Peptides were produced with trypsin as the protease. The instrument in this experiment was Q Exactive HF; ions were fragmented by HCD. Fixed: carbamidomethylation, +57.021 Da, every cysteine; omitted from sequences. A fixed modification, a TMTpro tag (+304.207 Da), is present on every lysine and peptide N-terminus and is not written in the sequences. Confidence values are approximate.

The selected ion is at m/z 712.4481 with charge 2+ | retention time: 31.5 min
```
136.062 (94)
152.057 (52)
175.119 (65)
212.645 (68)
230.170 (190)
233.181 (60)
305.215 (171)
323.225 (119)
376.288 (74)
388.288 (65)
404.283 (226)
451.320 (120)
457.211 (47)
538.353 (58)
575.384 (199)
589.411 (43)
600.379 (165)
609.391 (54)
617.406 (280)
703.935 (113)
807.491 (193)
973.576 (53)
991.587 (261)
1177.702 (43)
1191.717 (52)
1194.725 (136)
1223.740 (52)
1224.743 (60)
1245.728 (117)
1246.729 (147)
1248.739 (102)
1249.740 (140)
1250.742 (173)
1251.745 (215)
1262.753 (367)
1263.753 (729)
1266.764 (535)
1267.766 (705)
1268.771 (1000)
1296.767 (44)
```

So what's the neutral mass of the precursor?
M = (m/z − 1.00728) × 2 = 1422.882 Da.

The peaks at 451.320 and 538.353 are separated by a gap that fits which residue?
The difference is 87.033, which corresponds to serine (S), residue mass 87.032.

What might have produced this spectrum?
VGRPTASK [almost certain, 99%]

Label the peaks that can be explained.
intact tag 305.215 | a1 376.288 | b1 404.283 | y1 451.320 | y2 538.353 | a3 589.411 | b3-NH3 600.379 | y3 609.391 | b3 617.406 | precursor-NH3++ 703.935 | y5 807.491 | b7 973.576

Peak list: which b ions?
b1, b3 and b7.

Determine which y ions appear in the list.
y1, y2, y3 and y5.

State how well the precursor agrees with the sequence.
The m/z calculates to 712.4475, so the error is +0.9 ppm.